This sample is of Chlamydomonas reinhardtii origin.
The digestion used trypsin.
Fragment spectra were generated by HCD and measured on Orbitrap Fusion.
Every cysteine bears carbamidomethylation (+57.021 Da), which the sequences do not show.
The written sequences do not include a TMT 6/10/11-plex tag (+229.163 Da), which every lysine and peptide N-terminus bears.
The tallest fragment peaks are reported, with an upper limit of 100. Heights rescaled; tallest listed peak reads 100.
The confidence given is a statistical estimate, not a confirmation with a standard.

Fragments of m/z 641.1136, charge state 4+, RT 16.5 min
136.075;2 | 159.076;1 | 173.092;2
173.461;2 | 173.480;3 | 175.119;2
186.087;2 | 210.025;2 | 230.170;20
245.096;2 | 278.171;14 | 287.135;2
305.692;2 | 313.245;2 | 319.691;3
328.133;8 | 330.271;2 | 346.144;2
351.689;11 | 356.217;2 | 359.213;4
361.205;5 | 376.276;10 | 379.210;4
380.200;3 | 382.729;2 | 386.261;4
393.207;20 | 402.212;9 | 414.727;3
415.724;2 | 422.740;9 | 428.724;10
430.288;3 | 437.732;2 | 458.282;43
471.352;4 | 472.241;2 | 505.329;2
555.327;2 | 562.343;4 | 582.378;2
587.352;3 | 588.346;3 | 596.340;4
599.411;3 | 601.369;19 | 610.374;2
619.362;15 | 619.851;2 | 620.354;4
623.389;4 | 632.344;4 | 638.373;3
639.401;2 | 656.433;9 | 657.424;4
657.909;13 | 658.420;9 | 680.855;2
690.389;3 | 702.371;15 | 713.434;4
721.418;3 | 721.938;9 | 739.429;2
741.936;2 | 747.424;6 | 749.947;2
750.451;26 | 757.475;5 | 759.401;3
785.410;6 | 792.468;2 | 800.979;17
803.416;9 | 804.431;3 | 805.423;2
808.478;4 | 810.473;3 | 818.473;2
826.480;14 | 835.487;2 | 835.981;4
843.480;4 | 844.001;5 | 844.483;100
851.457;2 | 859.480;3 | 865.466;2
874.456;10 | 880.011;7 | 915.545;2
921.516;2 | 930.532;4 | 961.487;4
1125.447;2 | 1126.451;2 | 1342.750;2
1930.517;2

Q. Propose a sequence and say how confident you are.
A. EVPM[Oxidation]TASTGQLKPGAGGEK - near certain, 99%

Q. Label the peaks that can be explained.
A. y1 +K (376.276); y3 +GE (562.343); y4 +G (619.362); y6 +GA (747.424); y7 +P (844.483); y7(2+) (422.740); y8(2+) +K (601.369); y9(2+) +L (657.909); y10(2+) +Q (721.938); y11(2+) +G (750.451); y12(2+) +T (800.979); y14(2+) +AS (880.011); y15(2+) +T (930.532); b1 +E (359.213); b2 +V (458.282); b4 +PM[Oxidation] (702.371); b5 +T (803.416); b6 +A (874.456); b7 +S (961.487); b12(2+) (859.480); y10-NH3(2+) (713.434); y11-NH3(2+) (741.936); y12-NH3(2+) (792.468); y13-H2O(2+) (835.487); y13-NH3(2+) (835.981); b4-CH4SO (638.373); b5-H2O (785.410); a2 (430.288); internal AS (159.076); internal TA (173.092); internal GQ (186.087); internal PM[Oxidation] (245.096); internal TGQ (287.135); internal PM[Oxidation]T-H2O (328.133); internal PM[Oxidation]T (346.144); internal LK (471.352); internal QLK (599.411); internal GQLK (656.433); tag ion (230.170)

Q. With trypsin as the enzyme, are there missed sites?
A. None.